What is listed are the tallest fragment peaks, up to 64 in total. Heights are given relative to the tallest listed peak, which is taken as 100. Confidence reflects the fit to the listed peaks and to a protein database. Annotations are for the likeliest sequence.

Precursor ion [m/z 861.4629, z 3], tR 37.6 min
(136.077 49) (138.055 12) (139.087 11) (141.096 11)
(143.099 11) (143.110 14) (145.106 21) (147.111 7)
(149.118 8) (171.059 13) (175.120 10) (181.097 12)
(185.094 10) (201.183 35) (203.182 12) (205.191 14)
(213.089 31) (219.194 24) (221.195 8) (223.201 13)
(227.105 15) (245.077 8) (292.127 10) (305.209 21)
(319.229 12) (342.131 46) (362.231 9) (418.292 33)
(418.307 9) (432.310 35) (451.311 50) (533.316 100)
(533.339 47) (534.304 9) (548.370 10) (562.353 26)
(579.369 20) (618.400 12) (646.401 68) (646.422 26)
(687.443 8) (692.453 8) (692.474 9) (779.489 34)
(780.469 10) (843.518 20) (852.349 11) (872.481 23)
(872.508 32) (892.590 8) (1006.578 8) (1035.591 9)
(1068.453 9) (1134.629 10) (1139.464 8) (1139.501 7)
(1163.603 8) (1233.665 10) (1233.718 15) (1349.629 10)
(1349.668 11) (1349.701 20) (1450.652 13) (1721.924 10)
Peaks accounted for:
451.311,y1
579.369,y2
692.453,y3
779.489,y4
892.590,y5
1233.718,y8
418.292,b1
533.316,b2
646.401,b3
872.508,b5
1163.603,b7
1349.701,b9
562.353,y2-NH3
618.400,a3
136.077,imm(Y)
305.209,intact tag
Sequence: (itraq8)-IDLPEYQGEPDEISIQK(itraq8)
Assignment confidence: 0.99
Mods: an iTRAQ 8-plex tag on the N-terminus and an iTRAQ 8-plex tag on K17
Formula: C101[13C]14H184N26[15N]2O38
Calculated monoisotopic mass: 2581.3737 Da
Mass error: -2.6 ppm
Cleavages seen: 11 of 16
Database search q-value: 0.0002
From protein: Inosine triphosphate pyrophosphatase (ITPA, A0ABI8AJ92)
Precursor neutral mass: 2581.367 Da
Residues the ladder does not order: P4-E5, Y6-Q7, G8-E9, P10-E12

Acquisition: The sample material stems from Felis catus. Sample details: time: 7 days post-infection. Digestion of the proteins employed trypsin. For these measurements the instrument was TripleTOF 5600.